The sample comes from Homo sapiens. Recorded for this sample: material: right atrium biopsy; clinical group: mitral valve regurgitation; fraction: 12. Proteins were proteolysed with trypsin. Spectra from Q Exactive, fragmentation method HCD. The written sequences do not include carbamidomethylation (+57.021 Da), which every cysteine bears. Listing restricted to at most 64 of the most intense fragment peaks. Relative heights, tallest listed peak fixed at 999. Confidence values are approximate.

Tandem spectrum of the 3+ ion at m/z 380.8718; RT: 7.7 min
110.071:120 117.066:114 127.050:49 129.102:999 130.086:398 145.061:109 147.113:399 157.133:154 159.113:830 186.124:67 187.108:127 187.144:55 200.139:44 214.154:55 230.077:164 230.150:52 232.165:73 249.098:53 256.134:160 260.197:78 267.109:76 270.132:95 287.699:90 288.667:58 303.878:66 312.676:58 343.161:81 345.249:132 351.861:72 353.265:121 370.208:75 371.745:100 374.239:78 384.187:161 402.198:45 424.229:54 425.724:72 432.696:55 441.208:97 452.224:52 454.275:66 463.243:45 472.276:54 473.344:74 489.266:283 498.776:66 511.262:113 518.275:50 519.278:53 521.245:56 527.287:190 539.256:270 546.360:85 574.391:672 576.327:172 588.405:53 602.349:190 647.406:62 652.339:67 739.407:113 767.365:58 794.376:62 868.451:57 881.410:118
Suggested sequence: SGKEHIDNIK (confident)
PTMs: none
Theoretical neutral mass: 1139.5935 Da
Explained intensity: 58%
Source protein: Caveolae-associated protein 4 (CAVIN4, Q5BKX8)
Taxon: Homo sapiens
Observed mass: 1139.594 Da
Residues the ladder does not order: none
Fragment assignments:
129.102,y1-H2O
147.113,y1
130.086,y1-NH3
489.266,y4
539.256,b5
602.349,y5
527.287,y9^2+
230.077,internal DN
384.187,b7^2+
110.071,imm H
881.410,b8
117.066,a2
511.262,a5
739.407,y6
145.061,b2
441.208,b8^2+
270.132,b5^2+
343.161,internal IDN
374.239,y3
260.197,y2
267.109,internal EH
370.208,y6^2+
425.724,y7-H2O^2+
351.861,y9^3+
186.124,internal GK
652.339,b6
498.776,y8^2+
767.365,b7
868.451,y7
521.245,b5-H2O
432.696,b8-NH3^2+
249.098,internal EH-H2O
452.224,internal GKEH
127.050,b2-H2O
402.198,b4